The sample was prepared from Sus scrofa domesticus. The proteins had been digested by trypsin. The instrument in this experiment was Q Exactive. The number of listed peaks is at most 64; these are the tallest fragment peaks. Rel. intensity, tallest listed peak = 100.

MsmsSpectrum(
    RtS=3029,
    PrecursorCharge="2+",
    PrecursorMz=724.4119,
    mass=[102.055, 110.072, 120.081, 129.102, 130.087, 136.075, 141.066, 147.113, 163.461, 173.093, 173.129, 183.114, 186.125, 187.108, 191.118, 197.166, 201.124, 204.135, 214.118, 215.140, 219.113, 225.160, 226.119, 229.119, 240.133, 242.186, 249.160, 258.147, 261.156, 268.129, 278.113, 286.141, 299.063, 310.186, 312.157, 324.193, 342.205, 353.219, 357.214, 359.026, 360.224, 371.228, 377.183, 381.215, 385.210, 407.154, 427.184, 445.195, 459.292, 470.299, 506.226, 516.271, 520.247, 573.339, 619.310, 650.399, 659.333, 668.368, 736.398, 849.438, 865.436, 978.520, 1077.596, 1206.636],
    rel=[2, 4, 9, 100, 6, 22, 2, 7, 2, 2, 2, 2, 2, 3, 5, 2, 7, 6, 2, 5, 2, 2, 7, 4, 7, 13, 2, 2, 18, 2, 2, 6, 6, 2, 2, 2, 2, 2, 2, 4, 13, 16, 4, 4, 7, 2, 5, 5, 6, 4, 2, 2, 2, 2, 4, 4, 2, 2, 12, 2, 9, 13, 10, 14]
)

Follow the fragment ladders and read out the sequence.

Precursor (2+) at m/z 724.4119: neutral mass 1446.809 Da.

y series, read from the C-terminus, starting from water plus a proton (19.018):
y1 147.113: +128.095 = K
y2 204.135: +57.022 = G
y3 261.156: +57.021 = G
y4 360.224: +99.068 = V
y5 459.292: +99.068 = V
y6 573.339: +114.047 = N
y7 736.398: +163.059 = Y
y8 865.436: +129.038 = E
y9 978.520: +113.084 = L/I
y10 1077.596: +99.076 = V
y11 1206.636: +129.040 = E
From the final y ion to the whole peptide (MH+): 241.18 = a gap that may be K + L/I (this step gives no order)

b-ion series, N-terminus onward, starting at 1.007 (a proton):
b2 242.186: +241.179 = a gap that may be K + L/I (this step gives no order)
b3 371.228: +129.042 = E
b4 470.299: +99.071 = V

Result: (241.179 Da)EVLEYNVVGGK, incomplete where a mass is shown. Leu and Ile weigh the same, so both are written L.

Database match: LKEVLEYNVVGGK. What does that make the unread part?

- LK: calculated 241.179, observed 241.179
Whole peptide: calculated 1446.808 Da, measured 1446.809.

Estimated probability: 99%
Labelled peaks: 147.113 y1+ | 204.135 y2+ | 261.156 y3+ | 360.224 y4+ | 459.292 y5+ | 573.339 y6+ | 736.398 y7+ | 865.436 y8+ | 978.520 y9+ | 1077.596 y10+ | 1206.636 y11+ | 242.186 b2+ | 371.228 b3+ | 470.299 b4+ | 129.102 y1-H2O+ | 130.087 y1-NH3+ | 186.125 y2-H2O+ | 187.108 y2-NH3+ | 225.160 b2-NH3+ | 353.219 b3-H2O+ | 201.124 internal EV-CO | 214.118 internal NV | 229.119 internal EV | 278.113 internal YN | 324.193 internal EVL-H2O | 342.205 internal EVL | 357.214 internal KEV | 377.183 internal YNV | 407.154 internal EYN | 506.226 internal EYNV | 102.055 immonium E | 136.075 immonium Y